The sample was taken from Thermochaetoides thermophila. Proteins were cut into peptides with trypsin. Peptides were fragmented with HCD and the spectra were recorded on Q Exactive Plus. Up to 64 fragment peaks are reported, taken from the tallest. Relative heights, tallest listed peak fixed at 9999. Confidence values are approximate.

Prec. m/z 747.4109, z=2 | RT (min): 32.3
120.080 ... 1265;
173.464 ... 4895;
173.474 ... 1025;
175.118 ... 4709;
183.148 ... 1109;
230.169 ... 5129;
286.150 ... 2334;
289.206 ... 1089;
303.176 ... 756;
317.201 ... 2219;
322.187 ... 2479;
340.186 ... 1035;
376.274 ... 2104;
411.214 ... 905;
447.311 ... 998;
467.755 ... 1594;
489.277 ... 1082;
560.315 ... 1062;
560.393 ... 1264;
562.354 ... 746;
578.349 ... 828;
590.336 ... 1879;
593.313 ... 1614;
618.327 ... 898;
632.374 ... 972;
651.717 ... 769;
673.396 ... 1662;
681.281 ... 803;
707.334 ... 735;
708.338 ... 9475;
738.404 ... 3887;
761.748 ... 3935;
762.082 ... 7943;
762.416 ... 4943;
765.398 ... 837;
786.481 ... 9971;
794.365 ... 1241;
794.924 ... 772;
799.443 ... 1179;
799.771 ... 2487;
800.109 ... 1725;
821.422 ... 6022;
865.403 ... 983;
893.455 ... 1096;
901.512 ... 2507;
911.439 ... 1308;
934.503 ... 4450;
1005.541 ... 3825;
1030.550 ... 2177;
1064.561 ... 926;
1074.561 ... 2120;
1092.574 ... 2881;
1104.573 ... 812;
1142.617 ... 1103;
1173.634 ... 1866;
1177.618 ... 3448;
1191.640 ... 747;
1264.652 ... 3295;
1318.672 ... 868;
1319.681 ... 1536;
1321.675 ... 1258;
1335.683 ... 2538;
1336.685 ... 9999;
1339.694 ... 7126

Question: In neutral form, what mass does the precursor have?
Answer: M = (m/z − 1.00728) × 2 = 1492.807 Da.

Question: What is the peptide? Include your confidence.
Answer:
1. [TMT6plex]-SFEDLLASVQR [very strong]

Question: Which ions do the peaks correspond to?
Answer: immonium F at 120.080 | y(1) at 175.118 | whole tag at 230.169 | y(2)-NH3 at 286.150 | a(1) at 289.206 | y(2) at 303.176 | b(1) at 317.201 | y(4) at 489.277 | y(5) at 560.315 | b(3) at 593.313 | y(6) at 673.396 | b(4) at 708.338 | precursor-H2O++ at 738.404 | y(7) at 786.481 | b(5) at 821.422 | y(8) at 901.512 | b(6) at 934.503 | b(7) at 1005.541 | y(9) at 1030.550 | b(8)-H2O at 1074.561 | b(8) at 1092.574 | b(9)-H2O at 1173.634 | y(10) at 1177.618 | b(9) at 1191.640